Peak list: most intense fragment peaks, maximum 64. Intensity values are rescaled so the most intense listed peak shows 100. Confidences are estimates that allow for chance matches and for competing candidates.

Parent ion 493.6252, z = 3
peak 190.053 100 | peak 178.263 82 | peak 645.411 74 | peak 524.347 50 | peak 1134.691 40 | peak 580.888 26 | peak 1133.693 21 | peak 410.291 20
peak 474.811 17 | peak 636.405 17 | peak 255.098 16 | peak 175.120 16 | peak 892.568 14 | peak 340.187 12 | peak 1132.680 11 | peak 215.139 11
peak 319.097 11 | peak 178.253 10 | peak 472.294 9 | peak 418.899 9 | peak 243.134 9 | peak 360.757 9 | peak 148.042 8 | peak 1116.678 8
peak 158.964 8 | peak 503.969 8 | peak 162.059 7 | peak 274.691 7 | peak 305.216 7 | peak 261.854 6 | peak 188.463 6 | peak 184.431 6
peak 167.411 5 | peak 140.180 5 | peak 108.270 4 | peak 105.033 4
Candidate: [Acetyl]-M[Oxidation]ELVEVLK[TMTpro]R [99%]
Molecular formula: C59[13C]7H116N14[15N]2O19S
Calculated monoisotopic mass: 1477.8499 Da
Explained intensity: 59%
Bonds covered: 7 of 8
Precursor neutral mass: 1477.854 Da
Residues whose order the peaks leave open: L7-K8
Ions assigned:
190.05  b1
645.41  y8++
524.35  y6++
580.89  y7++
410.29  y4++
474.81  y5++
636.41  y8-H2O++
255.10  b2-CH4SO
175.12  y1
215.14  internal EL-CO
319.10  b2
472.29  precursor-CH4SO+++
243.13  internal EL
360.76  y3++
162.06  a1
305.22  tag ion

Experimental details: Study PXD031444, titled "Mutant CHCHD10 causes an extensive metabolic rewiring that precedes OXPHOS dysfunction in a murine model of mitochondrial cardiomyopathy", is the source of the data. Source organism: Mus musculus. Sample details: material: heart. The peptides come from proteins digested with trypsin. Instrument: Orbitrap Fusion Lumos; fragmentation: HCD.